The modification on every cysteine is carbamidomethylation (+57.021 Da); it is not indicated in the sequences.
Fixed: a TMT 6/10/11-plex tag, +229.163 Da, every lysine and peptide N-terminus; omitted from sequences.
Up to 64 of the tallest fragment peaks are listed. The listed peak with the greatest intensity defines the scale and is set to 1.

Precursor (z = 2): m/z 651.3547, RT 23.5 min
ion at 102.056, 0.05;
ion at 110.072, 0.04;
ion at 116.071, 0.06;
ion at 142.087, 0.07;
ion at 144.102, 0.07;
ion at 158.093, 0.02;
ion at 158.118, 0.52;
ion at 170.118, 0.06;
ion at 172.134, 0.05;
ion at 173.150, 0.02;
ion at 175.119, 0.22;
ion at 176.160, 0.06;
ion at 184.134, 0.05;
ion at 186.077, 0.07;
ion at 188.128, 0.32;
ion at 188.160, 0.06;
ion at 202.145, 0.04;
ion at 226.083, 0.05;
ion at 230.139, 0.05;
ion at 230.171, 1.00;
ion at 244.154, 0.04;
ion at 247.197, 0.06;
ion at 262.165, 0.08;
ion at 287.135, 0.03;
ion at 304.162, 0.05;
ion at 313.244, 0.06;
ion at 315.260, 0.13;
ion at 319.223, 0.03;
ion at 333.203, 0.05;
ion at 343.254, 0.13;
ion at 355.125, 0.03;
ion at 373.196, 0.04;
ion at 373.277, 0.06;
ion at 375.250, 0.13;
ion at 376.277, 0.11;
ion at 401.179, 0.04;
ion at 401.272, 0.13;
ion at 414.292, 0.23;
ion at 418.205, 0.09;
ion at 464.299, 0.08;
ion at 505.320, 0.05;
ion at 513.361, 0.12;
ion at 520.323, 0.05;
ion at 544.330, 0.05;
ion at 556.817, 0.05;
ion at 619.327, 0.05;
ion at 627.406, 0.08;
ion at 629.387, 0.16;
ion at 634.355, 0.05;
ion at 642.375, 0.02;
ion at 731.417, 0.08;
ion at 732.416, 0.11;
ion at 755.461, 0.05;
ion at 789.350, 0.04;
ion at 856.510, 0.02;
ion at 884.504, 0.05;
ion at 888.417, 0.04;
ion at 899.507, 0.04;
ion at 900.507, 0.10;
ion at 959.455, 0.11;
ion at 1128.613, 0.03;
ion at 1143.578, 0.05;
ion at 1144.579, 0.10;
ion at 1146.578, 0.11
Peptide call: LAVNQENER (confidence 0.99)
Formula: C51[13C]4H93N16[15N]O19
Monoisotopic mass: 1300.6938 Da
Share of listed intensity explained: 41%
Backbone bonds with an ion: 8 of 8
Organism: Mus musculus
Specificity: one end was not made by the enzyme
Stretches of unproven order: none
Annotation:
102.056 → imm(E)
158.093 → y1-NH3
175.119 → y1
230.171 → intact tag
287.135 → y2-NH3
304.162 → y2
315.260 → a1
343.254 → b1
401.179 → y3-NH3
414.292 → b2
418.205 → y3
513.361 → b3
627.406 → b4
755.461 → b5
789.350 → y6
856.510 → a6
884.504 → b6
888.417 → y7
959.455 → y8

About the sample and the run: Biological source: Mus musculus. Proteins were digested with trypsin. Instrument: Q Exactive; fragmentation: HCD.